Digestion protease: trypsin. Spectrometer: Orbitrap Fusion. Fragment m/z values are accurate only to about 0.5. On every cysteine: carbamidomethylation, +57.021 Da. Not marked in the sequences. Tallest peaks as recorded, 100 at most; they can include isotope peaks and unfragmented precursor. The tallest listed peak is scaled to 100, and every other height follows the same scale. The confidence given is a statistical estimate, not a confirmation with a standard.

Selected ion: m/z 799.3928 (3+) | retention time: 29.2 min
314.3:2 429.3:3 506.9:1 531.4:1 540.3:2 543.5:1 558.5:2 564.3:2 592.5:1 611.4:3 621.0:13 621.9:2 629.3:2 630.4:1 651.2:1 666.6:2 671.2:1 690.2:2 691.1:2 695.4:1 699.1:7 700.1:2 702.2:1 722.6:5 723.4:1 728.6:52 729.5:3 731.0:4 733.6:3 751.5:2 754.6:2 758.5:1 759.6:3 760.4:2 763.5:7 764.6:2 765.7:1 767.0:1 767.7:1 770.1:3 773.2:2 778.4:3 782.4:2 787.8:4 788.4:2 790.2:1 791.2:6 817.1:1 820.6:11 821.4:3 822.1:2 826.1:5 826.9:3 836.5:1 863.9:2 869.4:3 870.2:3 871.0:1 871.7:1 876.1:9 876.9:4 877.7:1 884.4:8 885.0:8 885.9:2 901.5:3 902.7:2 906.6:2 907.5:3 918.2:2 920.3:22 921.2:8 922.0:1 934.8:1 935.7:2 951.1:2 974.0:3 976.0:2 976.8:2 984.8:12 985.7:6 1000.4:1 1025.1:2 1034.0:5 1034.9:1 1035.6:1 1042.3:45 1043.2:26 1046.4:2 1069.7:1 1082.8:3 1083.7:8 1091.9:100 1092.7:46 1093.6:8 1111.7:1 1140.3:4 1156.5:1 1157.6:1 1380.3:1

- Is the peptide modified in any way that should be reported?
  None to report.

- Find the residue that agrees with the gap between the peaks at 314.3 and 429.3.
  Here the gap is 115.0, a match for aspartate (D) with its residue mass of 115.0.

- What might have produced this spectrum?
  TIVDEAQNEGVLDEHESELIR
Confidence: 99%
Other possibilities: -

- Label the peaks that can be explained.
  621.0: y10^2, 699.1: y12^2 +GV, 763.5: y13^2 +E, 820.6: y14^2 +N, 884.4: y15^2 +Q, 920.3: y16^2 +A, 984.8: y17^2 +E, 1042.3: y18^2 +D, 1091.9: y19^2 +V, 314.3: b3 +TIV, 429.3: b4 +D, 826.1: b15^2, 611.4: b6-H2O

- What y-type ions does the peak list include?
  y10, y12, y13, y14, y15, y16, y17, y18 and y19.

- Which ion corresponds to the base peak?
  The peak at m/z 1091.9 is the ion y19^2, which here means the last 19 residues (VDEAQNEGVLDEHESELIR), charge 2+.

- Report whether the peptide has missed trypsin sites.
  Zero.

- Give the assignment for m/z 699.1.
  For m/z 699.1, the assignment is y12^2: the last 12 residues (GVLDEHESELIR), charge 2+.